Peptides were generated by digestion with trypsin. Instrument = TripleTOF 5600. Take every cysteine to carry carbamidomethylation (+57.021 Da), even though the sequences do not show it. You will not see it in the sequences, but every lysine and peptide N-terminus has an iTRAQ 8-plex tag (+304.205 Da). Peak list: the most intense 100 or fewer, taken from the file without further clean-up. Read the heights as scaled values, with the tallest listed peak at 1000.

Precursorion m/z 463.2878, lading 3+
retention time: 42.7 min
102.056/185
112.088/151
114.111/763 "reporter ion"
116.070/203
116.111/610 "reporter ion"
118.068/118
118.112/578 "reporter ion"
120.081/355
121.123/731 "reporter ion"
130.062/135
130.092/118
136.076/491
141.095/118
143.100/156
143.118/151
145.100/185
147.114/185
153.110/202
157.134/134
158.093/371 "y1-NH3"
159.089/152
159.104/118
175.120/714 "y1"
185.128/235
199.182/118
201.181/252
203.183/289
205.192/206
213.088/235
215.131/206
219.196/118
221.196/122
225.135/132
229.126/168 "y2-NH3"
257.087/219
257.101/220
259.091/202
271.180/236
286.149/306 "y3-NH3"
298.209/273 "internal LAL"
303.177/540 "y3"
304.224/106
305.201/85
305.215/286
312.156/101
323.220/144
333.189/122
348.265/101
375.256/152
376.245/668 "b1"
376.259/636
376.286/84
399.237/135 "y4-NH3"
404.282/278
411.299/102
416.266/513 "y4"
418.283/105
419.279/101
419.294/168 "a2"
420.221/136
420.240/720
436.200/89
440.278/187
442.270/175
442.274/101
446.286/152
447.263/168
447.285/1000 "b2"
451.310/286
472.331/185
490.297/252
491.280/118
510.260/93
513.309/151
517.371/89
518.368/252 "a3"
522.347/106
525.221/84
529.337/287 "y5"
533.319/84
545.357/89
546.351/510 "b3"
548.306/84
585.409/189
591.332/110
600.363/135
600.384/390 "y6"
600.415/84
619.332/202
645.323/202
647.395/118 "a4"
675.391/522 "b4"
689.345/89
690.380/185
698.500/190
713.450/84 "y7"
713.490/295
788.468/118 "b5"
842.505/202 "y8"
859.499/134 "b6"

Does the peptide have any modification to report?
No, there is none to report.

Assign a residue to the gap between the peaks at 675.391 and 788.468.
It works out to 113.077, which fits leucine or isoleucine (L/I) (residue mass 113.084).

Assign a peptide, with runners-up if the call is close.
AAVELALLGAR
Chance of being right: 99%

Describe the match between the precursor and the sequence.
By calculation the m/z is 463.2907, which means an error of -6.2 ppm.

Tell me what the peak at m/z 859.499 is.
The peak at m/z 859.499 is b6: the first 6 residues (AAVELA), charge 1+.

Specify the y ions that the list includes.
y1, y3, y4, y5, y6, y7 and y8.